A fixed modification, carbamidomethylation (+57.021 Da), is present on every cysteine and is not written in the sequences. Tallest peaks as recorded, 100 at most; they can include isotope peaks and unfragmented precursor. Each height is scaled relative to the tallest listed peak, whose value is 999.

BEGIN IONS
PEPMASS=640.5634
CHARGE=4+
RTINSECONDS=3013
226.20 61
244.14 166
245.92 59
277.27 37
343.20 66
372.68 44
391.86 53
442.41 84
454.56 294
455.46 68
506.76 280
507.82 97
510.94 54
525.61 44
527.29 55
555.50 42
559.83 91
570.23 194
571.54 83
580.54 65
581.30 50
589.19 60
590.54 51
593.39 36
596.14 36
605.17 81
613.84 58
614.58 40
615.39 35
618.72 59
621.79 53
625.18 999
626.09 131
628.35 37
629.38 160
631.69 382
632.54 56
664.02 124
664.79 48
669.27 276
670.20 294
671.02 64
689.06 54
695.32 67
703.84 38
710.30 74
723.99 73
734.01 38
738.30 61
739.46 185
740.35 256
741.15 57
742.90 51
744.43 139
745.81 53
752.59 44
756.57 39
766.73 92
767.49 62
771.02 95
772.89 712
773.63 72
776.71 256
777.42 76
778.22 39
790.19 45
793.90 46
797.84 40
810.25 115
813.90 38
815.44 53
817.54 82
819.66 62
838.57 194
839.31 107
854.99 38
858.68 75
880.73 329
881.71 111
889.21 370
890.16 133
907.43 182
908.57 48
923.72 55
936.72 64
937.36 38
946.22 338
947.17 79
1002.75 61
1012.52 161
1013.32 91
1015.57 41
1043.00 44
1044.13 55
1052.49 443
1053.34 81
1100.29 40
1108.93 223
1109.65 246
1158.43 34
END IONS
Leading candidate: LTDTERGEEEEEEETLVNIVPK [99%]
PTMs: none | Molecular formula: C107H175N27O45 | Calculated mass: 2558.2235 Da | Explained intensity: 27% | Protein: Radial spoke head 1 homolog (Rsph1, Q8VIG3) | Location: 188-209 | Organism: Mus musculus | Measured neutral mass: 2558.224 Da | Stretches of unproven order: L1-E13, P21-K22
Ion assignments: {"244.14": "y2", "343.20": "y3", "442.41": "y8(2+)", "506.76": "y9(2+)", "570.23": "y5", "571.54": "y10(2+) or b10-H2O(2+)", "669.27": "y6", "838.57": "b14(2+)", "880.73": "b15-H2O(2+) or b15-NH3(2+)", "889.21": "b15(2+)", "946.22": "b16(2+)", "1012.52": "y9", "1052.49": "b18(2+)", "1108.93": "b19(2+)"}

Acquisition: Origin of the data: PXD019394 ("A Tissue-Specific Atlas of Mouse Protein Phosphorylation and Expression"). The analysed material came from Mus musculus. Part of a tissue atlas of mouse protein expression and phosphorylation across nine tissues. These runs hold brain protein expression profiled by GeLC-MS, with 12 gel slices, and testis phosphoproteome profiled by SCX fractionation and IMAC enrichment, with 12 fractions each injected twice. The sample: run type: fraction series; material: testis; extract: phosphopeptides, SCX-IMAC enrichment; fraction: 11. The proteins underwent trypsin digestion. Recorded with CID fragmentation (instrument: LTQ Orbitrap). Fragments were measured at unit resolution, so match them within 0.5 m/z.